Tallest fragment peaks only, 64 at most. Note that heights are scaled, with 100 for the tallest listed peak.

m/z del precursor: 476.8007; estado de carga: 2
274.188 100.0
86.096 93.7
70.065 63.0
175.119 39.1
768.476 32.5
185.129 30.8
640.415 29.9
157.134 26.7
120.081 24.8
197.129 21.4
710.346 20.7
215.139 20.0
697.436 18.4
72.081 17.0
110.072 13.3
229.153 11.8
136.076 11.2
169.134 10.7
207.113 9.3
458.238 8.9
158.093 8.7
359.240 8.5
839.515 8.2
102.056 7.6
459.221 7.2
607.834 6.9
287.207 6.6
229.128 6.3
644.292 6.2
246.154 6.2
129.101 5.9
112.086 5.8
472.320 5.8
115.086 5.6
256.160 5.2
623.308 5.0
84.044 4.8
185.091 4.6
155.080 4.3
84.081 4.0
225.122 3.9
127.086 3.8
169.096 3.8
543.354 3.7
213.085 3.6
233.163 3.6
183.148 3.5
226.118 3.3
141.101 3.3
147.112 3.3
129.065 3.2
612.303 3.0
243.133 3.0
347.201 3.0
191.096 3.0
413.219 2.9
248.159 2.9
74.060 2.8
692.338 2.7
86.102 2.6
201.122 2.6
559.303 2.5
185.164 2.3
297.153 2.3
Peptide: LAAGPAIALR
Conf.: almost certain
Also possible: none close
Modified residues: none | Chemical formula: C43H77N13O11 | Theoretical neutral mass: 951.5866 Da | Precursor mass error: +0.3 ppm | Share of listed intensity explained: 50% | Bond coverage: 8 of 9 | Source protein: Enoyl-CoA hydratase echA8 (echA3, A0ABY3YXT7) | Location: 194-203 | Measured neutral mass: 951.587 Da | Order taken from the database: A8-L9
Fragment assignments:
imm. P 70.065
imm. L/I 86.096
imm. R-NH3 112.086
internal-GP-CO 127.086
internal-AG 129.065
internal-PA-CO 141.101
internal-GP 155.080
a2 157.134
y1-NH3 158.093
internal-PA 169.096
y1 175.119
b2 185.129
internal-AGP 226.118
internal-AAGP 297.153
y3 359.240
y4 472.320
y5 543.354
y6 640.415
y7 697.436
y8 768.476
y9 839.515

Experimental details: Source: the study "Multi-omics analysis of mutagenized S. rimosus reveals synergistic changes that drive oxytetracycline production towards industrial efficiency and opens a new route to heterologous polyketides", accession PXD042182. Species sampled: Streptomyces rimosus subsp. rimosus. Recorded for this sample: material: cells. Digest: trypsin. Acquired on Q Exactive HF. Peaks come from MaxQuant's processed lists, in which most multiply charged fragments are given as 1+.